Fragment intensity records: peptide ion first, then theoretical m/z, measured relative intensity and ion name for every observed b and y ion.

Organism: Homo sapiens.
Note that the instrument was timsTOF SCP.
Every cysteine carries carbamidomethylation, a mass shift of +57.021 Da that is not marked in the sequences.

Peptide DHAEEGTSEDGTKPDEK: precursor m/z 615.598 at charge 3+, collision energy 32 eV
[
(253.093, 445) b2
(324.130, 303) b3
(453.173, 451) b4
(488.235, 668) y4
(509.738, 777) y9++
(582.215, 217) b5
(616.330, 63) y5
(639.237, 394) b6
(696.810, 771) y13++
(727.805, 999) b14++
(785.319, 565) b15++
(796.850, 320) y15++
(889.426, 303) y8
(956.359, 462) b9
(1105.501, 342) y10
(1229.455, 377) b12
]

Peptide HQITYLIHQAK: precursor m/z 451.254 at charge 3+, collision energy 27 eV
[
(242.137, 919) y4++
(346.208, 999) y3
(379.209, 739) b3
(480.257, 819) b4
(483.267, 939) y4
(543.819, 779) y9++
(596.352, 829) y5
(643.320, 559) b5
(709.436, 759) y6
(756.404, 589) b6
(973.547, 549) y8
]

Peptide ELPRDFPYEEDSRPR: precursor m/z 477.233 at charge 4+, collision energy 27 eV
[
(258.156, 999) y4++
(272.172, 397) y2
(380.191, 770) y6++
(428.273, 373) y3
(444.712, 572) y7++
(515.305, 180) y4
(526.244, 740) y8++
(574.770, 885) y9++
(611.315, 644) b5
(648.304, 463) y10++
(758.383, 355) b6
(759.374, 518) y6
(888.417, 132) y7
]

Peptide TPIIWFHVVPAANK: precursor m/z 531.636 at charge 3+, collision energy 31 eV
[
(312.192, 54) b3
(332.193, 715) y3
(403.230, 497) y4
(418.243, 896) y8++
(425.276, 442) b4
(448.245, 787) b7++
(491.777, 569) y9++
(497.779, 502) b8++
(500.283, 999) y5
(584.817, 702) y10++
(599.351, 381) y6
(611.355, 684) b5
(641.359, 781) y11++
(697.901, 454) y12++
(698.420, 345) y7
(746.427, 176) y13++
(758.424, 436) b6
(835.478, 369) y8
(895.482, 388) b7
(982.547, 515) y9
(994.551, 260) b8
(1093.619, 333) b9
(1168.626, 345) y10
]

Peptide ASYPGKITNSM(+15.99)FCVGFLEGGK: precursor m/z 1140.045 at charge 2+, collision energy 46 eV
[
(261.156, 555) y3
(322.140, 839) b3
(390.198, 520) y4
(419.193, 395) b4
(476.214, 548) b5
(503.282, 999) y5
(966.471, 555) y9
(1260.575, 451) y11
]

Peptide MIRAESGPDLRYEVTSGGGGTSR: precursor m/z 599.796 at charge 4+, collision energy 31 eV
[
(420.220, 515) y4
(477.242, 465) y5
(534.263, 999) y6
(591.284, 659) y7
(678.317, 534) y8
(745.366, 484) b7
(759.872, 484) b13++
(809.406, 779) b14++
]

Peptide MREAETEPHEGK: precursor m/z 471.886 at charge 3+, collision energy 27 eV
[
(284.148, 659) y5++
(309.139, 448) b5++
(333.177, 417) y3
(417.191, 335) b3
(463.714, 999) y8++
(470.236, 489) y4
(488.229, 309) b4
(541.240, 510) b9++
(567.289, 901) y5
(617.271, 633) b5
(696.331, 242) y6
(718.319, 196) b6
(797.379, 530) y7
(847.361, 335) b7
]

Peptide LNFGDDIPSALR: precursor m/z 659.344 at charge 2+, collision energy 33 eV
[
(375.203, 801) b3
(432.224, 836) b4
(446.272, 853) y4
(543.325, 568) y5
(656.409, 999) y6
(771.436, 422) y7
(775.362, 775) b7
(943.484, 999) y9
(1090.553, 758) y10
]

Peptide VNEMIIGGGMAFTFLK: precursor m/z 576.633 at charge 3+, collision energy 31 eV
[
(343.161, 999) b3
(407.265, 495) y3
(474.202, 883) b4
(508.313, 503) y4
(587.286, 438) b5
(655.381, 743) y5
(726.419, 528) y6
(857.459, 553) y7
(871.434, 438) b9
(971.502, 446) y9
(1028.523, 537) y10
(1141.607, 388) y11
]

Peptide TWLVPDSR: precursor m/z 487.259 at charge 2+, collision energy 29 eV
[
(262.151, 487) y2
(288.134, 467) b2
(377.178, 230) y3
(401.218, 516) b3
(474.231, 856) y4
(500.287, 315) b4
(573.299, 525) y5
(686.383, 999) y6
(872.462, 159) y7
]

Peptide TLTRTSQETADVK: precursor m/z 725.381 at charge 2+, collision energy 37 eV
[
(246.181, 348) y2
(533.293, 460) y5
(660.367, 365) b6
(877.426, 999) y8
(917.469, 182) b8
(1204.580, 565) b11
(1303.649, 573) b12
]